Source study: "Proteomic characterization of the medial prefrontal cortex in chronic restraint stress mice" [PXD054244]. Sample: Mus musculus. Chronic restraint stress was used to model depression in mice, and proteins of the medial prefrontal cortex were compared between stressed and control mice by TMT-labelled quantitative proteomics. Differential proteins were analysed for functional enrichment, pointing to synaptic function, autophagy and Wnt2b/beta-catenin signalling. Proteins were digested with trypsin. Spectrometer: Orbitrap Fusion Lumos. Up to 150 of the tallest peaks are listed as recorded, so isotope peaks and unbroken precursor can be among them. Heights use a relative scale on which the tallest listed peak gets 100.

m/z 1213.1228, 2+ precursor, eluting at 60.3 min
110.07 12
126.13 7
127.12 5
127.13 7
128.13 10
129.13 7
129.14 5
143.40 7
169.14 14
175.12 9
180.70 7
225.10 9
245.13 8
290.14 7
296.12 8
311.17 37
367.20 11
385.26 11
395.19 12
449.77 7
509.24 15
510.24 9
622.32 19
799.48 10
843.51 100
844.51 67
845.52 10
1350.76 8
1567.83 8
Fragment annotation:
y1 +R 175.12
y3 +PL 385.26
y7 843.51
b3 +Q[Ammonia-loss]SP 296.12
b4 +V 395.19
b5 +N 509.24
b6 +I 622.32
a4 367.20
internal-SH 225.10
internal-MI 245.13
internal-PVN 311.17
immonium H 110.07
y7 M+1 844.51
y7 M+2 845.52
Interpretation: Q[Ammonia-loss]SPVNIETSHMIFDPFLTPLR
How sure: 20%
Competing matches: QSPVN[Ammonia-loss]IETSHMIFDPFLTPLR 5%; anything else 75%
Precursor neutral mass: 2424.231 Da